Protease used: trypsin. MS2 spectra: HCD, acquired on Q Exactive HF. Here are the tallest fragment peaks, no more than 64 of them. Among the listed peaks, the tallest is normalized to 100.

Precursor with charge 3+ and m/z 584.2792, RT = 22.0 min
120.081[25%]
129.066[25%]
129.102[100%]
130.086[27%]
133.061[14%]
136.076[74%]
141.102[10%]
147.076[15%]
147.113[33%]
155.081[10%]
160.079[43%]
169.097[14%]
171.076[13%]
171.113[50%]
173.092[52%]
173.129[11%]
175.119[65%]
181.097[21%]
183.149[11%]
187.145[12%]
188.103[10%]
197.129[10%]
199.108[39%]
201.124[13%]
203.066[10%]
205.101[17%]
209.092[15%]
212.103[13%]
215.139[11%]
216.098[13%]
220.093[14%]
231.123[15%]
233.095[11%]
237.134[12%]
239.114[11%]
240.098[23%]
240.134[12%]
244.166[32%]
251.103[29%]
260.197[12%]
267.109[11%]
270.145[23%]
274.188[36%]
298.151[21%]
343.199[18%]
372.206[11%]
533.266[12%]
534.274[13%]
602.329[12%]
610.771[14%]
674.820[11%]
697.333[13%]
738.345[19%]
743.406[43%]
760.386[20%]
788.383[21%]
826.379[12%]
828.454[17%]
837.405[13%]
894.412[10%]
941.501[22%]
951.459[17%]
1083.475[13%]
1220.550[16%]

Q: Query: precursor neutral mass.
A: The expression (m/z − 1.00728) × 3 evaluates to 1749.816 Da.

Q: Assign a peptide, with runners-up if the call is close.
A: MTAVKHEQEYMEVR (firm, 99%)

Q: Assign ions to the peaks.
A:
m/z 175.119: y1
m/z 274.188: y2
m/z 534.274: y4
m/z 697.333: y5
m/z 826.379: y6
m/z 1083.475: y8
m/z 1220.550: y9
m/z 610.771: y9++
m/z 674.820: y10++
m/z 233.095: b2
m/z 205.101: a2
m/z 136.076: imm. Y

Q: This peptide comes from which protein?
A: Transmembrane emp24 domain-containing protein 2 (Tmed2, Q9R0Q3), residues 141 to 154.

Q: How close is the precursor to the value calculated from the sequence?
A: The theoretical value, m/z 584.2799, yields a relative error of -1.2 ppm.

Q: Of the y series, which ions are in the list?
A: y1, y2, y4, y5, y6, y8, y9 and y10.